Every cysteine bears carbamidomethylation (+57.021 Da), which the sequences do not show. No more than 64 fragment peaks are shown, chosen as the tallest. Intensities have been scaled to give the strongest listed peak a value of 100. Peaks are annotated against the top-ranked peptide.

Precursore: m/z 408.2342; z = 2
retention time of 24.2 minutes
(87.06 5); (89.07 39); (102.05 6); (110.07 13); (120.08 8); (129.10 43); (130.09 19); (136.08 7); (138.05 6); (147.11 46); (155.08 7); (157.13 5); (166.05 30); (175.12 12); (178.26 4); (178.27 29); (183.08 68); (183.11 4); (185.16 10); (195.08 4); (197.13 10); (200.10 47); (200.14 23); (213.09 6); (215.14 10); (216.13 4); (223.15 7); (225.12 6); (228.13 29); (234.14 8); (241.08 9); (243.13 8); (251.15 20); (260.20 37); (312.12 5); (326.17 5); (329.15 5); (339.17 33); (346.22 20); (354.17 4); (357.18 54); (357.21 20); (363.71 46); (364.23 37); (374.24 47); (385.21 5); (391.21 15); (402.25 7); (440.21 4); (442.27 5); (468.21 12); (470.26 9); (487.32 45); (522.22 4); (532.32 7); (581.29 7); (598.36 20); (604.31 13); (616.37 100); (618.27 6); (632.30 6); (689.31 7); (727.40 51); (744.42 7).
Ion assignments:
616.37,y5
183.08,b2-NH3
357.18,int. EIN
727.40,y6-NH3
200.10,b2
374.24,y3
147.11,y1
363.71,y6-H2O²⁺
487.32,y4
129.10,y1-H2O
260.20,y2
339.17,int. EIN-H2O
228.13,int. IN
200.14,int. IN-CO
598.36,y5-H2O
357.21,y3-NH3
130.09,y1-NH3
215.14,int. EI-CO
470.26,int. EINI
243.13,int. EI
744.42,y6
225.12,int. EI-H2O
102.05,E immonium
329.15,b3
312.12,b3-NH3
87.06,N immonium
What it could be:
#1 AQEINIK (firm, 99%)
Modifications: none
Molecular formula: C35H62N10O12
Precursor error: -1.2 ppm
Backbone bonds with an ion: 6 of 6
Observed mass: 814.454 Da
Residues the ladder does not order: none

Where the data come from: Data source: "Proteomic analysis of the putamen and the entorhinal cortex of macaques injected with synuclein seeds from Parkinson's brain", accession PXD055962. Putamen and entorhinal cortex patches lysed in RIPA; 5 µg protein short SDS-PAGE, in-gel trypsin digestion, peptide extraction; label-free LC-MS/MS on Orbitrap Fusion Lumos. Sample details: organism: Papio (baboon). Peptides were generated by digestion with trypsin. Mass spectrometer Orbitrap Fusion Lumos, fragmentation HCD.